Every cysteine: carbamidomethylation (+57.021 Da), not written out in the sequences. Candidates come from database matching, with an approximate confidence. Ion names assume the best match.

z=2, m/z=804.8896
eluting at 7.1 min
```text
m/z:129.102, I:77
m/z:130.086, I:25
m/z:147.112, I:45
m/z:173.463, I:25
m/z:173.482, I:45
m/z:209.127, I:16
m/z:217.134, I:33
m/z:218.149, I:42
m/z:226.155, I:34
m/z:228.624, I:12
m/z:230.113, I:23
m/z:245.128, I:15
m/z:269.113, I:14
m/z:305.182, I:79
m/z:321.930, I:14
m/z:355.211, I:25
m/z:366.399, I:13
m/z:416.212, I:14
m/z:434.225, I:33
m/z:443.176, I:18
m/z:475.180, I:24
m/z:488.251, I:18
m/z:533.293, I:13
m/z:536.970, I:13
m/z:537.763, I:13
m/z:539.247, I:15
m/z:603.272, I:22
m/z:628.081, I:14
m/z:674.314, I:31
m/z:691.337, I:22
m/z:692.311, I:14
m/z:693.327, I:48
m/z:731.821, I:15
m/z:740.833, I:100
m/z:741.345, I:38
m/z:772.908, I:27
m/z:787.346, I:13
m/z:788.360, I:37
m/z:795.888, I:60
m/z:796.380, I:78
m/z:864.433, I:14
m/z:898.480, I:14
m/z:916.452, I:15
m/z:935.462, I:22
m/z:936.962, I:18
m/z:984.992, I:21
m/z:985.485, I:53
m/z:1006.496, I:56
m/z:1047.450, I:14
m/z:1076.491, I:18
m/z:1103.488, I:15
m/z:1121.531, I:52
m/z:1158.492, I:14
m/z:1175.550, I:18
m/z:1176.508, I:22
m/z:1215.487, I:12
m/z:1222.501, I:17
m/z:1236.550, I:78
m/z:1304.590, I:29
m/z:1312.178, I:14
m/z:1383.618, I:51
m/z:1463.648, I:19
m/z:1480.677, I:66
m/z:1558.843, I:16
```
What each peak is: 129.102 -> y1-18, 130.086 -> y1-17, 147.112 -> y1, 209.127 -> b2-17, 217.134 -> PF-28 internal, 218.149 -> y2, 226.155 -> b2, 245.128 -> PF internal, 305.182 -> y3, 355.211 -> b3-18, 416.212 -> y4-18, 434.225 -> y4, 475.180 -> PFDD internal, 488.251 -> b4, 533.293 -> y5, 603.272 -> b5, 674.314 -> b6, 692.311 -> y11^2+, 693.327 -> y6, 740.833 -> y12^2+, 788.360 -> PFDDAK[+114.0429] internal, 795.888 -> parent-18^2+, 796.380 -> parent-17^2+, 916.452 -> b7, 935.462 -> y7, 1006.496 -> y8, 1076.491 -> b8, 1121.531 -> y9, 1175.550 -> b9, 1236.550 -> y10, 1304.590 -> b10, 1383.618 -> y11, 1463.648 -> y12-17, 1480.677 -> y12
Sequence: KPFDDAK[+114.0429]CVESAK - 99%
Modified residues: a diglycine remnant of ubiquitin on K7
Elemental formula: C68H109N19O24S
Mass error: +2.0 ppm
Explained intensity: 69%
Bonds covered: 12 of 12
From protein: Glutathione S-transferase A3 (Gsta3, P30115)
Protein positions: 205-217
Taxon: Mus musculus
Residues whose order the peaks leave open: none

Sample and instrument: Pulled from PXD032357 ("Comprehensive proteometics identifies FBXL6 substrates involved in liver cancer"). Organism(s): Mus musculus. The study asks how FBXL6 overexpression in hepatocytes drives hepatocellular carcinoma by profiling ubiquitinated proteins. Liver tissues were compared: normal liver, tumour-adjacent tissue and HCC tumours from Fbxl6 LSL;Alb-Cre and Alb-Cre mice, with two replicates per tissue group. Tissue ground in liquid nitrogen, lysed in 8 M urea with protease inhibitors and sonicated; proteins digested and ubiquitinated peptides enriched for label-free quantitative ubiquitomics on an Orbitrap Fusion. Proteins were proteolysed with trypsin. Instrument: Orbitrap Fusion, HCD.